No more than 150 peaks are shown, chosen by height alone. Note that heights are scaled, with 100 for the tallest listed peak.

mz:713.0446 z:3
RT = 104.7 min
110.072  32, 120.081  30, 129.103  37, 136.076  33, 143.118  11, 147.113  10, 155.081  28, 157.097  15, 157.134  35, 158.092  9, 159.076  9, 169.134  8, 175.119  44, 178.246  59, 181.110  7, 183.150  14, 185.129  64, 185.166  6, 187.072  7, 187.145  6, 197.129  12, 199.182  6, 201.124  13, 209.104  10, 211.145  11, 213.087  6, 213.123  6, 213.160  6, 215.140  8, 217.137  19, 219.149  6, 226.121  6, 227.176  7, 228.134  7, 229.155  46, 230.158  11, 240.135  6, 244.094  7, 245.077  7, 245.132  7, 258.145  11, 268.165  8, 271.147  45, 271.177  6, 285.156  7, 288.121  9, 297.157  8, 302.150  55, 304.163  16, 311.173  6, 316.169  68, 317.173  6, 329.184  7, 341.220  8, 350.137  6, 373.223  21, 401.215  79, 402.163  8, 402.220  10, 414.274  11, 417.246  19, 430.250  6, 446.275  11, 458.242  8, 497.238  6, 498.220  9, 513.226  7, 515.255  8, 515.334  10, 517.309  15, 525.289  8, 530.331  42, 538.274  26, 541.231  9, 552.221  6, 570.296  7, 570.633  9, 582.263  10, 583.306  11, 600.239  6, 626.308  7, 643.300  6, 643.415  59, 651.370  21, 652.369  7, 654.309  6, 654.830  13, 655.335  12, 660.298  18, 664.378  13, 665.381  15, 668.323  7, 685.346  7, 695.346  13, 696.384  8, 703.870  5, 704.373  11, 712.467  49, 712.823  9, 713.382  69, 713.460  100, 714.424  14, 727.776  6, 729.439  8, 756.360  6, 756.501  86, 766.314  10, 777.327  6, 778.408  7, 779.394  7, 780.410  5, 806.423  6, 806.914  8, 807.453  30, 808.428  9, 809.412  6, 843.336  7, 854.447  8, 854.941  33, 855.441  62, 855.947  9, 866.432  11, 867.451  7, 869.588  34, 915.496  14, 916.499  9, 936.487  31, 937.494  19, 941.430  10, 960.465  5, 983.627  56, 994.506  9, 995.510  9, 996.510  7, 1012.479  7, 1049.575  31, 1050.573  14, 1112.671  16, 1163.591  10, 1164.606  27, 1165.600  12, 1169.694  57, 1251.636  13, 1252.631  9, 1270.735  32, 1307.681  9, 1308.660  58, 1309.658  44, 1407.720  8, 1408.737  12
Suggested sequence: ALMIPGFVGSN[+0.9840]IEGVLHPER
Confidence: 99%
Chemical formula: C96H153N25O28S
Peak annotations: y3 401.215, b3 316.169, b2 185.129, y16 2+ 13C 855.441, y12 1308.660, int(PGF) 302.150, y12 13C 1309.658, y1 175.119, a2 157.134, y16 2+ 854.941, immonium H 110.072, y8 936.487, y9 1049.575, immonium F 120.081, y7 807.453, y10 1164.606, y4 538.274, y5 651.370, y8 13C 937.494, y2 304.163, y9 13C 1050.573, y11 1251.636, y12 2+ 654.830, y10 13C 1165.600, y12 2+ 13C 655.335, y13 2+ 704.373, y3 13C 402.220, y1-NH3 158.092, y11 13C 1252.631, y16 2+ 13C2 855.947, int(IPG) 268.165, int(PGFVG) 458.242, y9 2+ 525.289, y13 1407.720, y5 13C 652.369, b3 13C 317.173, y15 2+ 806.423

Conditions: Sample: Moorella thermoacetica ATCC 39073. Enzymatic digestion was performed using trypsin. Instrument used: Orbitrap Fusion Lumos. Fragmentation used: HCD.